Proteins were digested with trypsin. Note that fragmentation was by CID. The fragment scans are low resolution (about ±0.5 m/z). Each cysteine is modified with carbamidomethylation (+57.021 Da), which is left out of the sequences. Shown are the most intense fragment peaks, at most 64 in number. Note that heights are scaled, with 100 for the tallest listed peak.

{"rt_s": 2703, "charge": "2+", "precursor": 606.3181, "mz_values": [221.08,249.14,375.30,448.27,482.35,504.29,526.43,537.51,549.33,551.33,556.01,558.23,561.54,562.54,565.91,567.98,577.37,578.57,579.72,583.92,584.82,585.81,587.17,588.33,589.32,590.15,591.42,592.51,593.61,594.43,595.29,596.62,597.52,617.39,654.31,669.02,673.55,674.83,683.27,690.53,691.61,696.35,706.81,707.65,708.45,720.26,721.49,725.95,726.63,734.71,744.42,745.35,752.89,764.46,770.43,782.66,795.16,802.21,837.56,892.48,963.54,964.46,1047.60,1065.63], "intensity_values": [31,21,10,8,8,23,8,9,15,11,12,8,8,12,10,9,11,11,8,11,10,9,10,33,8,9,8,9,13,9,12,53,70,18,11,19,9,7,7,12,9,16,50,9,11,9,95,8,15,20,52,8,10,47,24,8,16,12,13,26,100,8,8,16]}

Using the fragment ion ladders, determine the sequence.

The precursor at m/z 606.3181 with charge 2+ has a neutral mass of 1210.622 Da.

The y ladder begins at 19.018 (water plus a proton) and is read from the C-terminus:
y? 375.30: +356.28 = an unresolved gap
y? 504.29: +128.99 = E
y? 617.39: +113.10 = L/I
y? 764.46: +147.07 = F
y? 892.48: +128.02 = K/Q
y? 963.54: +71.06 = A
Last y ion to whole peptide (MH+): 248.09 = a gap that may be F + T, or M(+15.99) + T (this step gives no order)

b series read N-terminus first; origin at a proton (1.007):
b2 249.14: +248.13 = a gap that may be F + T, or M(+15.99) + T (this step gives no order)
b4 448.27: +199.13 = a gap that may be A + K/Q (this step gives no order)
b5 595.29: +147.02 = F
b6 708.45: +113.16 = L/I
b7 837.56: +129.11 = E
b9 1065.63: +228.07 = a gap that may be D + L/I, or E + V, or M + P, or N + N (this step gives no order)
From the end of the b ladder to the whole peptide (MH+, less water): 127.99 = K/Q

Together the steps give (248.13 Da)A(K/Q)FLE(228.07 Da)(K/Q), with each open stretch written as its mass. L stands for leucine or isoleucine, which have the same mass.

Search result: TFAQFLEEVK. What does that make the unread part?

TF accounts for the 248.13 gap (calc. 248.116).
EV accounts for the 228.07 gap (calc. 228.111).
Whole peptide: calculated 1210.623 Da, measured 1210.622.

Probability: 99%
Peak assignments: {"y8": 963.54, "p-H2O 2+": 597.52, "y6": 764.46, "a2": 221.08, "y7": 892.48, "y4": 504.29, "b2": 249.14, "y5": 617.39, "b9": 1065.63, "b7": 837.56, "b5": 595.29, "y9 2+": 556.01, "b5-H2O": 577.37, "b6": 708.45, "y3": 375.30, "b4": 448.27, "b9-H2O": 1047.60, "y8 2+": 482.35, "y8 isotope": 964.46}